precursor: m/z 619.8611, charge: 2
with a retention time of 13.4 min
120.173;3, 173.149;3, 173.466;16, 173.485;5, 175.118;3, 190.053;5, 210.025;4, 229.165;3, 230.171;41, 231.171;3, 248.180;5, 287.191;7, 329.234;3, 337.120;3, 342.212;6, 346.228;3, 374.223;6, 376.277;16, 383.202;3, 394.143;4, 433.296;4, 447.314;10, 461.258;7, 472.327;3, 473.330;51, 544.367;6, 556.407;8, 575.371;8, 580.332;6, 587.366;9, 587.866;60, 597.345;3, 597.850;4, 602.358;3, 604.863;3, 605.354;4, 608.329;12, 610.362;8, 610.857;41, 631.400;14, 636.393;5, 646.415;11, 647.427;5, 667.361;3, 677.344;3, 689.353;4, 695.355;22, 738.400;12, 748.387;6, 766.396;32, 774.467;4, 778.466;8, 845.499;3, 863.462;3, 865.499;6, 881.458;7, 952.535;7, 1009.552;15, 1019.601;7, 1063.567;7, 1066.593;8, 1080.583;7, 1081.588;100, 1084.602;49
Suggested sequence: [TMT6plex]-GSSFSAPK[TMT6plex]
Estimated probability: 99%
Formula: C50[13C]8H93N11[15N]2O16; Calculated mass: 1237.7072 Da; Precursor mass error: +0.3 ppm; Matched intensity: 42%; Backbone bonds with an ion: 7 of 7
Annotation:
  230.171 intact tag
  287.191 b1
  346.228 a2
  374.223 b2
  376.277 y1
  461.258 b3
  473.330 y2
  544.367 y3
  580.332 a4
  608.329 b4
  610.857 precursor-H2O++
  631.400 y4
  667.361 a5
  677.344 b5-H2O
  695.355 b5
  738.400 a6
  748.387 b6-H2O
  766.396 b6
  778.466 y5
  865.499 y6
  952.535 y7

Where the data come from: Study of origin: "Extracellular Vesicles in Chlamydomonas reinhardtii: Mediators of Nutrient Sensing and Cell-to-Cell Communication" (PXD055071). Sample organism: Chlamydomonas reinhardtii. Recorded for this sample: material: extracellular vesicles from culture medium. Digestion was done with trypsin. Run on Orbitrap Fusion, fragmented with HCD.